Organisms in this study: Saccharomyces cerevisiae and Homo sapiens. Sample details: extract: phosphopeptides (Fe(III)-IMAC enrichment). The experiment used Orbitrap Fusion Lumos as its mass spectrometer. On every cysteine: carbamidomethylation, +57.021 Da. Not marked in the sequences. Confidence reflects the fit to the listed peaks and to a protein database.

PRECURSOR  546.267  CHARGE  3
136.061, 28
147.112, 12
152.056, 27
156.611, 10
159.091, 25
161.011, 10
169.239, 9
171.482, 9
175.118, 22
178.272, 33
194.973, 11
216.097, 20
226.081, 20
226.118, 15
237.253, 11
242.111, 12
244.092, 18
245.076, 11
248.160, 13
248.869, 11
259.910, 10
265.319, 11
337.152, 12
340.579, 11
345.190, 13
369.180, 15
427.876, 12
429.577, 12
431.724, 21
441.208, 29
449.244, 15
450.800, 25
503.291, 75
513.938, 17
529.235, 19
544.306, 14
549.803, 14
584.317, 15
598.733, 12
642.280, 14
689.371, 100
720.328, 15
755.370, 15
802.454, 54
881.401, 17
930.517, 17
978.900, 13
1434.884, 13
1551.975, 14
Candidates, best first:
* NEKS[+79.9663]PAQLWAERK (99%)
Elemental formula: C68H110N21O24P
Theoretical neutral mass: 1635.7770 Da
Share of listed intensity explained: 45%
Cleavages seen: 7 of 12
Matched peaks: 147.112 is y1 | 503.291 is y4 | 689.371 is y5 | 345.190 is y5^2 | 802.454 is y6 | 930.517 is y7 | 549.803 is y9^2 | 244.092 is b2 | 584.317 is y10-H3PO4^2 | 226.081 is b2-H2O | 441.208 is b4-H3PO4 | 369.180 is b7-H3PO4^2 | 216.097 is a2 | 159.091 is imm W